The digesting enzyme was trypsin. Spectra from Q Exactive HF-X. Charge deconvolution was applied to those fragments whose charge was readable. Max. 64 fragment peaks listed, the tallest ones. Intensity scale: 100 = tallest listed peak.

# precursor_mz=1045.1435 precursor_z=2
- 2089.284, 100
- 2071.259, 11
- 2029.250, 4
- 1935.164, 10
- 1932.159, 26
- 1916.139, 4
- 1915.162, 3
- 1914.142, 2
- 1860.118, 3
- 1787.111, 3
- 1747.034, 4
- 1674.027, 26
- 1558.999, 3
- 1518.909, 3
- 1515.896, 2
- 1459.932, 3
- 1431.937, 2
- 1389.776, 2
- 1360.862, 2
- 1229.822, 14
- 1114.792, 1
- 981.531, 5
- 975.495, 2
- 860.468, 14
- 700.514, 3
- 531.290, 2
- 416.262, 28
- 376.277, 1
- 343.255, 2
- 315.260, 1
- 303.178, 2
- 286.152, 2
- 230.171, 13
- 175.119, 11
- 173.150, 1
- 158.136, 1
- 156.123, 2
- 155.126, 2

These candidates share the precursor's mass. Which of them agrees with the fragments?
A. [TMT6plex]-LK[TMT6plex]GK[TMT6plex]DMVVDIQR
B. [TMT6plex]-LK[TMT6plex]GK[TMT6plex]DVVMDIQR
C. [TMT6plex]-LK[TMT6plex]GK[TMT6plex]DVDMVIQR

A, namely [TMT6plex]-LK[TMT6plex]GK[TMT6plex]DMVVDIQR. How many b and y ions match? 18 for A, 16 for B and 14 for C.

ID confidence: 0.99
Identified fragments:
mz,ion
2089.284,prec
416.262,y3
1674.027,b9
1229.822,b5
860.468,y7
230.171,intact tag
175.119,y1
1747.034,y11
1459.932,b7
1915.162,b11
1787.111,b10
1558.999,b8
700.514,b2
1389.776,y10
343.255,b1
1360.862,b6
1431.937,a7
303.178,y2
286.152,y2-NH3
531.290,y4
975.495,y8
315.260,a1
1114.792,b4